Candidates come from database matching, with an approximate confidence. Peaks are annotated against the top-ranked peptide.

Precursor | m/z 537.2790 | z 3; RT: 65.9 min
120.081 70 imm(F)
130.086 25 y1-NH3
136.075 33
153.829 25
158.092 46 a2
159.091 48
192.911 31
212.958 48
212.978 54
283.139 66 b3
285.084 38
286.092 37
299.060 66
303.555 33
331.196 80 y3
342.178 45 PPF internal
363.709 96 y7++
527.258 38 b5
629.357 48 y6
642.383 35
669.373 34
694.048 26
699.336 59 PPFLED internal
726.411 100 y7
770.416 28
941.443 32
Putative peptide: NAPPFLEDPGQLPSK
Estimated probability: 0.90
Not ruled out: none
Modifications: none; Formula: C73H112N18O23; Matched intensity: 54%; Measured neutral mass: 1608.815 Da; Residues the ladder does not order: N1-P3, P4-F5, L6-D8, G10-L12, P13-K15

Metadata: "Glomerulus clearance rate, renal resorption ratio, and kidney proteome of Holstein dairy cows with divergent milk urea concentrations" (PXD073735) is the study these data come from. The sample was obtained from Bos taurus. Enzyme: trypsin. Tandem mass spectra were obtained on Q Exactive HF.